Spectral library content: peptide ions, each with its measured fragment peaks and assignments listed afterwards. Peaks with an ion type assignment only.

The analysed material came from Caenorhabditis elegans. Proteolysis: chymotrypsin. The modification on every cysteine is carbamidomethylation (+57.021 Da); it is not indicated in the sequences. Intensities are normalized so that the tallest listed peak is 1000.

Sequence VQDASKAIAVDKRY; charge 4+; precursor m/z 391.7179
136.08(185) immonium Y
157.13(113) internal AI-CO
159.08(68) internal AS
185.13(80) internal AI
187.07(36) internal DA
198.12(61) internal SK-H2O
216.13(128) internal SK
228.13(49) b2
244.13(84) internal DK
285.20(45) internal KR
287.17(45) internal ASK
338.18(81) y2
358.21(47) internal ASKA
384.26(35) internal KAIA
449.25(97) y3-NH3
466.28(1000) y3
564.28(61) y4-NH3
581.31(520) y4
680.37(217) y5
751.41(507) y6
864.50(161) y7
935.53(143) y8
Assignment confidence: 99%

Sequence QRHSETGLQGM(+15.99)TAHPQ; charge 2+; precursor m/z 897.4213
147.08(168) y1
227.10(69) y2-NH3
244.13(1000) y2
268.14(71) b2-NH3
285.17(90) b2
363.18(88) y3-H2O
381.19(111) y3
422.22(34) b3
452.23(45) y4
610.31(33) a5
638.30(130) b5
693.34(39) y7-CH4SO
739.35(33) b6
796.37(55) b7
881.46(88) a8
892.43(54) b8-NH3
909.46(126) b8
1009.52(97) a9
1020.49(58) b9-NH3
1037.51(272) b9
1066.54(66) a10
1076.53(43) b10-H2O
1094.54(209) b10
1177.57(63) b11-CH4SO
1223.56(32) b11-H2O
1241.57(109) b11
1324.61(89) b12-H2O
1342.62(43) b12
1349.66(413) b13-CH4SO
1385.66(156) a13
1413.66(198) b13
1486.72(583) b14-CH4SO
1522.72(125) a14
1550.72(141) b14
Assignment confidence: 99%